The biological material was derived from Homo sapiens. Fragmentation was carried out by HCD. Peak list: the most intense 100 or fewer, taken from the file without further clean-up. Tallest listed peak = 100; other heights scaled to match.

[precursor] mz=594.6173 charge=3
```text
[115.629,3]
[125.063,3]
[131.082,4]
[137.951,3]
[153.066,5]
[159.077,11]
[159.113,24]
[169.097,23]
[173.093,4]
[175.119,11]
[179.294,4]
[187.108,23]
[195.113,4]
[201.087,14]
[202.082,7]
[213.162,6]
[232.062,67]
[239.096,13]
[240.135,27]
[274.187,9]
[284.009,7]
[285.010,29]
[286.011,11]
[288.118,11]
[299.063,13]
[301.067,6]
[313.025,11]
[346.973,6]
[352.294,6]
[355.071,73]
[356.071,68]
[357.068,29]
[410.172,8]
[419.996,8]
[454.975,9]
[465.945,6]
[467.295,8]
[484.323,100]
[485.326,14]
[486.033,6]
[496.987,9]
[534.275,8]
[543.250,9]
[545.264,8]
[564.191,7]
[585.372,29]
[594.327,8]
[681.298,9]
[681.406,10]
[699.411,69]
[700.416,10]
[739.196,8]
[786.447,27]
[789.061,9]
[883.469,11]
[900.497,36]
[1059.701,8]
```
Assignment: VSAESSSSM[+15.9949]NSNTPLVR
P(correct): 99%
Molecular formula: C70H120N22O30S
Monoisotopic mass: 1780.8261 Da
Precursor mass error: +2.2 ppm
Share of listed intensity explained: 50%
Protein match: Fibroblast growth factor receptor 2 (FGFR2, P21802)
Residues: 430-446
Protein's organism: Homo sapiens
Explained peaks: y4 at 484.323 | y6 at 699.411 | y8 at 900.497 | y5 at 585.372 | b3-H2O at 240.135 | y7 at 786.447 | a2 at 159.113 | b2-H2O at 169.097 | b2 at 187.108 | y4 M+1 at 485.326 | internal-AE at 201.087 | y1 at 175.119 | internal-SAE at 288.118 | y8-NH3 at 883.469 | internal-SA at 159.077 | y6 M+1 at 700.416 | y6-H2O at 681.406 | y2 at 274.187 | y4-NH3 at 467.295 | internal-NS at 202.082 | internal-LV at 213.162 | internal-AE-CO at 173.093 | internal-SA-CO at 131.082